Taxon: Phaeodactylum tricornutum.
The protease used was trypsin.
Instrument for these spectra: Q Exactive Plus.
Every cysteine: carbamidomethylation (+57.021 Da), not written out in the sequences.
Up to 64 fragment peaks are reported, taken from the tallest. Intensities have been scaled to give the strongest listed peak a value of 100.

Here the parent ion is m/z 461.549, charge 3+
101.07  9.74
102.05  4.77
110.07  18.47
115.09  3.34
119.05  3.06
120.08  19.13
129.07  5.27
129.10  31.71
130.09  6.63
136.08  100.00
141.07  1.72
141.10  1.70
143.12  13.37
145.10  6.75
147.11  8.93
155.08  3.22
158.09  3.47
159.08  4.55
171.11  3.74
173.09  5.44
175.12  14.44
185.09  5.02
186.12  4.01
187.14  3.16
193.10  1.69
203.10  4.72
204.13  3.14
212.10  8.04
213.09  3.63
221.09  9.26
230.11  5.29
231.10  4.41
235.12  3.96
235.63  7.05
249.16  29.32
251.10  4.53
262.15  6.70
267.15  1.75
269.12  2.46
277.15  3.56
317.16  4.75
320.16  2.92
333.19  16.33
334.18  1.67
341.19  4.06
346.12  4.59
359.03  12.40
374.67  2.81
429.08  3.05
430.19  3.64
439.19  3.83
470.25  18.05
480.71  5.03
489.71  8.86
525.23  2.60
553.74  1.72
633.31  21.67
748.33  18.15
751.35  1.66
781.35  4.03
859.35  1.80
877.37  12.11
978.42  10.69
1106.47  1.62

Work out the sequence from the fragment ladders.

Taking the precursor at m/z 461.549 with its charge of 3+, we get a neutral mass of 1381.625 Da.

y series (read from the C-terminus; start 19.018, water plus a proton):
y1 175.12: +156.10 = R
y2 262.15: +87.03 = S
y3 333.19: +71.04 = A
y4 470.25: +137.06 = H
y5 633.31: +163.06 = Y
y6 748.33: +115.02 = D
y7 877.37: +129.04 = E
y8 978.42: +101.05 = T
y? 1106.47: +128.05 = a gap (could be Q, or A + G, in either order)
Difference between MH+ and the last y ion: 276.16 = a gap (could be L/I + Y, in either order)

Sequence with mass gaps: <276.16><128.05>TEDYHASR.

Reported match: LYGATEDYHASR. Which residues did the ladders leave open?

Gap 276.16 -> LY (276.147)
Gap 128.05 -> GA (128.059)
Calculated mass 1381.626 Da; observed 1381.625 Da.

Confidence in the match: almost certain, 99%
Matched peaks: internal GA-28 at 101.07; immonium E at 102.05; immonium H at 110.07; internal GA at 129.07; immonium Y at 136.08; internal AS-18 at 141.07; internal AT-28 at 145.10; internal AT-18 at 155.08; y1-17 at 158.09; internal AS at 159.08; internal AT at 173.09; y1 at 175.12; internal YG-28 at 193.10; internal TE-28 at 203.10; internal GAT-18 at 212.10; internal TE-18 at 213.09; internal YG at 221.09; internal GAT at 230.11; internal TE at 231.10; y4^2 at 235.63; a2 at 249.16; y2 at 262.15; b2 at 277.15; y5^2 at 317.16; y3 at 333.19; internal TED at 346.12; y6^2 at 374.67; y7-18^2 at 430.19; y7^2 at 439.19; y4 at 470.25; y8-18^2 at 480.71; y8^2 at 489.71; y9^2 at 525.23; y10^2 at 553.74; y5 at 633.31; y6 at 748.33; y7-18 at 859.35; y7 at 877.37; y8 at 978.42; y10 at 1106.47